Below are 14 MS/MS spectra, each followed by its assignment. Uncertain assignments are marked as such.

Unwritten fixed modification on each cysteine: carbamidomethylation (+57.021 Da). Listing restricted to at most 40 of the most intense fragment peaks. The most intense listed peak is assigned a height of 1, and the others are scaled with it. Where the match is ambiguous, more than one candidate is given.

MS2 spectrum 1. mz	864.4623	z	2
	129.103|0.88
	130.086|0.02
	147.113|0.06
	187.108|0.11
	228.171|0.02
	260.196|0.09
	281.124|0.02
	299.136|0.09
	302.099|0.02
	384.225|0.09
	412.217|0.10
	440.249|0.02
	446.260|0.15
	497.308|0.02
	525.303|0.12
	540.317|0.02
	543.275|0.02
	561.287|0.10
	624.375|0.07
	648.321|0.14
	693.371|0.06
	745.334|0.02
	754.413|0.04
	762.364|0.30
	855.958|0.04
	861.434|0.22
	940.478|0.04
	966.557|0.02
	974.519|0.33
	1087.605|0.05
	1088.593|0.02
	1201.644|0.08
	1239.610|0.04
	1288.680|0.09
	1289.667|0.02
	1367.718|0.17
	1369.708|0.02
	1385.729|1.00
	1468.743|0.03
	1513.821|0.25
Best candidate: KEDRPKIVELDEEK - high
Elemental formula: C74H126N20O27
Assignments:
129.103 → y1-H2O
130.086 → y1-NH3
147.113 → y1
745.334 → y6-NH3
754.413 → b6
762.364 → y6
855.958 → precursor-NH3²⁺
861.434 → y7
966.557 → b8
974.519 → y8

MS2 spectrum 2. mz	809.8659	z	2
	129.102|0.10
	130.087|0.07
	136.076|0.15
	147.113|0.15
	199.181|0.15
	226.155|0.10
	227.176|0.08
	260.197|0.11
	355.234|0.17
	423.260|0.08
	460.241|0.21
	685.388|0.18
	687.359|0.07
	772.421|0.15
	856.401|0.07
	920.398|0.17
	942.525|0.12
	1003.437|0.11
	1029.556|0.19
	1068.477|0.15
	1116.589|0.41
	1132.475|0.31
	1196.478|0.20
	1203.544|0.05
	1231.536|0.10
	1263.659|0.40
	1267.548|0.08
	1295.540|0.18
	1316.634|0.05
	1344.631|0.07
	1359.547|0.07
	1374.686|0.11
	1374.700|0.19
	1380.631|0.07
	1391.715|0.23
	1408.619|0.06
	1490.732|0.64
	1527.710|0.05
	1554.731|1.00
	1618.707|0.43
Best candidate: GMLREDAM(+15.99)M(+15.99)EYLK - low; GM(+15.99)LREDAMM(+15.99)EYLK - very low
Assignments (top candidate):
129.102 → y1-H2O
130.087 → y1-NH3
136.076 → immonium Y
147.113 → y1
260.197 → y2
423.260 → y3
856.401 → b8-CH4SO
920.398 → b8
1003.437 → b9-CH4SO
1132.475 → b10-CH4SO
1196.478 → b10
1295.540 → b11-CH4SO
1359.547 → b11
1408.619 → b12-CH4SO

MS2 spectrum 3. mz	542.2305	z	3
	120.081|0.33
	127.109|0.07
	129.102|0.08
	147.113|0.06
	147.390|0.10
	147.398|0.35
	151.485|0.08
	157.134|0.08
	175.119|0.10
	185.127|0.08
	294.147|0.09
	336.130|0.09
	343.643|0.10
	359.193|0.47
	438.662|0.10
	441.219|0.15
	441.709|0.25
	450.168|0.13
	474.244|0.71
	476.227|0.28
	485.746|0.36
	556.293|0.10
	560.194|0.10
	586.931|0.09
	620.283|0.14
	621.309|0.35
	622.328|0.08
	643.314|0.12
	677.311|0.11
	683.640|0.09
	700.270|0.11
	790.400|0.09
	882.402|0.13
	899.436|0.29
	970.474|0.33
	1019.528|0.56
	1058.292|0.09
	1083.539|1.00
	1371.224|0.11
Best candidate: M(+15.99)QM(+15.99)HAMNQFGNQR - very low; MQM(+15.99)HAM(+15.99)NQFGNQR - very low; M(+15.99)QMHAM(+15.99)NQFGNQR - very low
Assignments (top candidate):
120.081 → immonium F
175.119 → y1
438.662 → b7²⁺
474.244 → y4
560.194 → b4
621.309 → y5

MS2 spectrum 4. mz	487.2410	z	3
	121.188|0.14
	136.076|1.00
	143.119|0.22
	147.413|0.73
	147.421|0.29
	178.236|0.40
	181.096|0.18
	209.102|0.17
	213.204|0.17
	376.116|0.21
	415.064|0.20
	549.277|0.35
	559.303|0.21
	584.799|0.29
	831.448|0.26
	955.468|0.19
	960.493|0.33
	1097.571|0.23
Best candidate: YQAHETSAHFIR - high
Elemental formula: C65H94N20O19
Assignments:
136.076 → immonium Y
209.102 → int(AH)
549.277 → y9²⁺
584.799 → y10²⁺
831.448 → y7
960.493 → y8

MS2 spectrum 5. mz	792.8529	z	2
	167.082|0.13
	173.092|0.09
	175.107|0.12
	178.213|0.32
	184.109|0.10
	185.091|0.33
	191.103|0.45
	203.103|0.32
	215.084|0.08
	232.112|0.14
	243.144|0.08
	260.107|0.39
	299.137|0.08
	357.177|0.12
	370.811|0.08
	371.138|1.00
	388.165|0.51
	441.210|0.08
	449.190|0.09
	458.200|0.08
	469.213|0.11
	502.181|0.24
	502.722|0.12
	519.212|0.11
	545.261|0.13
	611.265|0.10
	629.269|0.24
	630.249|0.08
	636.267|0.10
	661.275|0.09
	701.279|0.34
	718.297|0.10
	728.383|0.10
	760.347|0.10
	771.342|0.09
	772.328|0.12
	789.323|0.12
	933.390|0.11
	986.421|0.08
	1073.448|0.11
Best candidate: QMQMQAASGASTTTTA - high
Elemental formula: C61H105N19O26S2
Assignments:
173.092 → y2-H2O
175.107 → int(TT-CO)
185.091 → int(TT-H2O)
191.103 → y2
203.103 → int(TT)
232.112 → a2
260.107 → b2
371.138 → b3-NH3
388.165 → b3
502.181 → b4-NH3
519.212 → b4
630.249 → b5-NH3
701.279 → b6-NH3
718.297 → b6
771.342 → b7-H2O
789.323 → b7
933.390 → b9
986.421 → b10-H2O
1073.448 → b11-H2O

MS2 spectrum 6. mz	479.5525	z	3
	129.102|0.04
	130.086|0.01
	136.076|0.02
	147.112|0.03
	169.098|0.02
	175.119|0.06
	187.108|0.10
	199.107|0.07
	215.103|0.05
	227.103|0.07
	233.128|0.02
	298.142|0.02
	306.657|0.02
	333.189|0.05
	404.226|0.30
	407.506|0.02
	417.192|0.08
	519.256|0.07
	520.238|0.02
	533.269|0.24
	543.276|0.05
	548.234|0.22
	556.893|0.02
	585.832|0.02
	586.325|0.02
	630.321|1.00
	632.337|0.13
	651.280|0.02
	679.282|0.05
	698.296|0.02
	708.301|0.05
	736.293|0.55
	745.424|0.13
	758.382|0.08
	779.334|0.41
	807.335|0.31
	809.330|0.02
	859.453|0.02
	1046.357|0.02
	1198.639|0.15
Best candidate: RMEMMGAPEAGTR - very high
Elemental formula: C56H97N19O19S3
Assignments:
169.098 → int(AP)
175.119 → y1
199.107 → int(PE-CO)
227.103 → int(PE)
298.142 → int(APE)
306.657 → y6-H2O²⁺
333.189 → y3
404.226 → y4
417.192 → b3
520.238 → a4
533.269 → y5
548.234 → b4
630.321 → y6
708.301 → a6
736.293 → b6
758.382 → y8
779.334 → a7
807.335 → b7

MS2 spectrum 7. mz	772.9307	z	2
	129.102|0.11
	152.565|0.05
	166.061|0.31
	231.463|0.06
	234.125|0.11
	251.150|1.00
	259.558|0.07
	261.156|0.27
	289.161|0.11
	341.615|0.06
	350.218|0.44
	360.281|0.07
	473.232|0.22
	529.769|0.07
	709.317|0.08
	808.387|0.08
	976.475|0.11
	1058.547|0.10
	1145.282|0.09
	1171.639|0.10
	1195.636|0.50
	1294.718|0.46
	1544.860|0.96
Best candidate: IHVAGGDHTGIIINK - high
Elemental formula: C68H113N21O20
Assignments:
129.102 → y1-H2O
251.150 → b2
261.156 → y2
350.218 → b3
473.232 → b10²⁺
529.769 → b11²⁺
1058.547 → b11
1171.639 → b12
1195.636 → y12
1294.718 → y13
1544.860 → precursor

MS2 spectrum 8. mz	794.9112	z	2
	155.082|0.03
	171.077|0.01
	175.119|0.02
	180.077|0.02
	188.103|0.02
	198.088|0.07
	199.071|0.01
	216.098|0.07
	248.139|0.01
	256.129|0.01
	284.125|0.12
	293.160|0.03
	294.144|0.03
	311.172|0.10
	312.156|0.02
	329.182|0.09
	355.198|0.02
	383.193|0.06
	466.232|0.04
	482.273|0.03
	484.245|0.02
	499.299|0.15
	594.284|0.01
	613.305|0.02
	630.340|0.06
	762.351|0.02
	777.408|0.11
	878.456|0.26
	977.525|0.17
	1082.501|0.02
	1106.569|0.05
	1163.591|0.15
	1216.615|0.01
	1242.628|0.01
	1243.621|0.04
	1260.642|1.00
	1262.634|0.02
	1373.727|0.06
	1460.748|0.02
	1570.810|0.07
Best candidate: QSLPGEVTFMPLNR - very high
Elemental formula: C70H113N19O21S
Assignments:
155.082 → int(PG)
175.119 → y1
188.103 → a2
198.088 → b2-H2O
199.071 → b2-NH3
216.098 → b2
284.125 → int(PGE)
311.172 → b3-H2O
312.156 → b3-NH3
329.182 → b3
355.198 → int(SLPG)
383.193 → int(PGEV)
466.232 → b5-NH3
482.273 → y4-NH3
484.245 → int(PGEVT)
499.299 → y4
594.284 → b6-H2O
630.340 → y5
777.408 → y6
878.456 → y7
977.525 → y8
1106.569 → y9
1163.591 → y10
1242.628 → y11-H2O
1243.621 → y11-NH3
1260.642 → y11
1373.727 → y12
1460.748 → y13

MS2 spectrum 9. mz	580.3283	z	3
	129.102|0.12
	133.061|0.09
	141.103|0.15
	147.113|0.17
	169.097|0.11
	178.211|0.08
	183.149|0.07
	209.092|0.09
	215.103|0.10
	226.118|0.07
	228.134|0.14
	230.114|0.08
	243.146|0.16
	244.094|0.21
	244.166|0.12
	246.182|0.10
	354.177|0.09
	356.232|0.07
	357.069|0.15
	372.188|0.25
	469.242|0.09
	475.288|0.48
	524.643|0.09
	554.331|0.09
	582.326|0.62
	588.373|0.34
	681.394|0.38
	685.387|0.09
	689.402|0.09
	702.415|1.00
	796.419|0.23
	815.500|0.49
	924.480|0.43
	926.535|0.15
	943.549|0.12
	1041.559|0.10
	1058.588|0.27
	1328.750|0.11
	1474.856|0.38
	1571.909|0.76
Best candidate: NKEPIVDQLNLTQVK - very high
Elemental formula: C76H131N21O25
Assignments:
129.102 → y1-H2O
147.113 → y1
215.103 → int(VD)
226.118 → b2-NH3
228.134 → int(LN)
230.114 → int(TQ)
243.146 → b2
244.094 → int(DQ)
246.182 → y2
354.177 → b3-H2O
356.232 → y3-H2O
372.188 → b3
469.242 → b4
475.288 → y4
554.331 → a5
582.326 → b5
588.373 → y5
681.394 → b6
685.387 → y6-NH3
702.415 → y6
796.419 → b7
815.500 → y7
924.480 → b8
926.535 → y8-NH3
1041.559 → y9-NH3
1058.588 → y9

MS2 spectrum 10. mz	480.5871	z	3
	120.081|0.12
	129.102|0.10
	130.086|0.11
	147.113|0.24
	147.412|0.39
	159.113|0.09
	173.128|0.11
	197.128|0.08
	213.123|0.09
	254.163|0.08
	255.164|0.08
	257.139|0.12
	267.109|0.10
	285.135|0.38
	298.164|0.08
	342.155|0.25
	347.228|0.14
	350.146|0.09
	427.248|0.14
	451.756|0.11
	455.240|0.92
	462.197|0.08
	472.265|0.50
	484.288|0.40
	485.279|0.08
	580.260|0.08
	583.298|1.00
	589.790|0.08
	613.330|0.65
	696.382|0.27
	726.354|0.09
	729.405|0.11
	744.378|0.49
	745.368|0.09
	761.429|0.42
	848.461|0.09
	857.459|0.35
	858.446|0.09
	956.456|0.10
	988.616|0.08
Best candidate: HFGLQLMEHTVK - very high
Elemental formula: C65H102N18O17S
Assignments:
120.081 → immonium F
129.102 → y1-H2O
130.086 → y1-NH3
147.113 → y1
257.139 → a2
267.109 → int(EH)
285.135 → b2
298.164 → y5-H2O²⁺
342.155 → b3
347.228 → y3
427.248 → a4
455.240 → b4
484.288 → y4
583.298 → b5
613.330 → y5
696.382 → b6
726.354 → y6-H2O
744.378 → y6
857.459 → y7
956.456 → b8

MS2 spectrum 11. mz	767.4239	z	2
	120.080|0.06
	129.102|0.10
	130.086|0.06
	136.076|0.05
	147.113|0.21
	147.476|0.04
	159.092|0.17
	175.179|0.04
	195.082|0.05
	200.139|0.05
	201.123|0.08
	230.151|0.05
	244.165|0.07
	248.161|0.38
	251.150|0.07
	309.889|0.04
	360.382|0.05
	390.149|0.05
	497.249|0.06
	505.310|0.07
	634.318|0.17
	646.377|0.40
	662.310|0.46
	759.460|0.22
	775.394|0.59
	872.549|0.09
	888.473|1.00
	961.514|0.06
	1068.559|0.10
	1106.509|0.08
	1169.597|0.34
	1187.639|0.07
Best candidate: (-17.03)-QLGGWHILPTTVTK - very high
Elemental formula: C72H112N18O19
Assignments:
129.102 → y1-H2O
130.086 → y1-NH3
147.113 → y1
159.092 → immonium W
201.123 → int(TV)
230.151 → y2-H2O
248.161 → y2
251.150 → int(HI)
505.310 → y9²⁺
646.377 → y6
662.310 → b6
759.460 → y7
775.394 → b7
872.549 → y8
888.473 → b8
1068.559 → b10-H2O
1169.597 → b11-H2O
1187.639 → b11

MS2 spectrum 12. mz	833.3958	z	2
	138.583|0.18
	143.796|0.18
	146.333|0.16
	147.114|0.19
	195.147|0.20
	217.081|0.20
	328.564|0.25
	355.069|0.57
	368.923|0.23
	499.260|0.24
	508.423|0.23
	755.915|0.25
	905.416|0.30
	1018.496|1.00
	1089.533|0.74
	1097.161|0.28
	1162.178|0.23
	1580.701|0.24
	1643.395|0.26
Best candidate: TDVNFALENYGAHSK - high
Elemental formula: C73H108N20O25
Assignments:
147.114 → y1
217.081 → b2
499.260 → y5
905.416 → y8
1018.496 → y9
1089.533 → y10

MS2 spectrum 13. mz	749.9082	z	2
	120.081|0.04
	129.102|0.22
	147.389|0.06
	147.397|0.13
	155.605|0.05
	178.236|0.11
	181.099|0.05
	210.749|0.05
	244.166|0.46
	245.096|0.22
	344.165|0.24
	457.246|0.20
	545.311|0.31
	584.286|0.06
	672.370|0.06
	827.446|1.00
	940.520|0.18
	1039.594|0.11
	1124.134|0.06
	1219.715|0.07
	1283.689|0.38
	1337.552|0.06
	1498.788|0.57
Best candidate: SKPM(+15.99)VLPGQPGFPK - high
Elemental formula: C69H111N17O18S
Assignments:
120.081 → immonium F
129.102 → y1-H2O
244.166 → y2
245.096 → int(PM(+15.99))
344.165 → int(PM(+15.99)V)
457.246 → int(PM(+15.99)VL)
545.311 → y5
584.286 → int(PGQPGF)
672.370 → b6
827.446 → y8
940.520 → y9
1039.594 → y10
1283.689 → y12

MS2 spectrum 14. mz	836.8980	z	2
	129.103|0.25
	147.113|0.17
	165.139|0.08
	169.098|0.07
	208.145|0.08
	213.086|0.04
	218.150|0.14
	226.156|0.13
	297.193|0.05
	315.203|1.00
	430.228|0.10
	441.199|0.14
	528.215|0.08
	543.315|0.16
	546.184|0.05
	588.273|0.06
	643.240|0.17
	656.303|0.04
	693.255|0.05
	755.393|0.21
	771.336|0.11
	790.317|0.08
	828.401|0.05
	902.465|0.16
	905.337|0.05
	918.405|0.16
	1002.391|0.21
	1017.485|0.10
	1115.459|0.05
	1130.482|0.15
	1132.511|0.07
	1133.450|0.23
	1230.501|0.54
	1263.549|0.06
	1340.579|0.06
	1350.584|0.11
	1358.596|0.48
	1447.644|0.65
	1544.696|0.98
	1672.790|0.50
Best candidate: KPPSMDDFPDLDPAK - very high
Elemental formula: C74H113N17O25S
Assignments:
129.103 → y1-H2O
147.113 → y1
169.098 → int(PA)
208.145 → b2-H2O
213.086 → int(PD)
218.150 → y2
226.156 → b2
297.193 → y3-H2O
315.203 → y3
430.228 → y4
441.199 → int(PDLD)
528.215 → int(PPSMD)
543.315 → y5
546.184 → int(PSMDD)
643.240 → int(PPSMDD)
656.303 → b6
693.255 → int(PSMDDF)
755.393 → y7
771.336 → b7
902.465 → y8
918.405 → b8
1017.485 → y9
1130.482 → b10
1132.511 → y10
1263.549 → y11
1340.579 → b12-H2O
1350.584 → y12
1358.596 → b12
1447.644 → y13
1544.696 → y14
1672.790 → precursor

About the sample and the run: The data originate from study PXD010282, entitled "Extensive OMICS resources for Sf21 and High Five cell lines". Organisms in this study: Spodoptera frugiperda and Trichoplusia ni. Proteins were proteolysed with trypsin. Processing: isotope clusters collapsed and converted to charge 1; other peaks left as measured.